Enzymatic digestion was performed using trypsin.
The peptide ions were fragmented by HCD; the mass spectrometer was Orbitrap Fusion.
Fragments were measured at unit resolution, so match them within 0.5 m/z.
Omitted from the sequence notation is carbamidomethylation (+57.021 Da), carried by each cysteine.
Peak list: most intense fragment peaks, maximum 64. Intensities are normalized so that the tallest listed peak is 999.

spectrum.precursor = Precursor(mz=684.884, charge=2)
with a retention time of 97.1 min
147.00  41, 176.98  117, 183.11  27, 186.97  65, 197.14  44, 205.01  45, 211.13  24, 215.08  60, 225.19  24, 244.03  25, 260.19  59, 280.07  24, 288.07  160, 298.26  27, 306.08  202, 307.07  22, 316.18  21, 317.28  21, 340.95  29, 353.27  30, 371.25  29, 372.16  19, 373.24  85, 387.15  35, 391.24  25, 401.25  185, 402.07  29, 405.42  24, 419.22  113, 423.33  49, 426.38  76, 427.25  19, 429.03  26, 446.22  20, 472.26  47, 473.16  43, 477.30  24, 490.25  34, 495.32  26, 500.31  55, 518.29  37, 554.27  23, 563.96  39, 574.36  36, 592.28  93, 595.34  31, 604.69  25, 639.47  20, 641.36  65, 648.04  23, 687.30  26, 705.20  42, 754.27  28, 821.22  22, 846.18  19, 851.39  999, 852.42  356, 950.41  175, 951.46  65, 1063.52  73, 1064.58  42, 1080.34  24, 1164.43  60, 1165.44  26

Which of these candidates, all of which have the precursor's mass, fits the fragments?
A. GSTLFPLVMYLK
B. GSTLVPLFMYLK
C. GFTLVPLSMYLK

C, namely GFTLVPLSMYLK.

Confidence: 99%
Assignments: 147.00 (y(1)+) | 260.19 (y(2)+) | 423.33 (y(3)+) | 554.27 (y(4)+) | 641.36 (y(5)+) | 754.27 (y(6)+) | 851.39 (y(7)+) | 950.41 (y(8)+) | 1063.52 (y(9)+) | 205.01 (b(2)+) | 306.08 (b(3)+) | 419.22 (b(4)+) | 518.29 (b(5)+) | 186.97 (b(2)-H2O+) | 288.07 (b(3)-H2O+) | 401.25 (b(4)-H2O+) | 500.31 (b(5)-H2O+) | 176.98 (a(2)+) | 391.24 (a(4)+) | 490.25 (a(5)+) | 402.07 (b(4)-H2O+ isotope) | 852.42 (y(7)+ isotope) | 951.46 (y(8)+ isotope) | 1064.58 (y(9)+ isotope)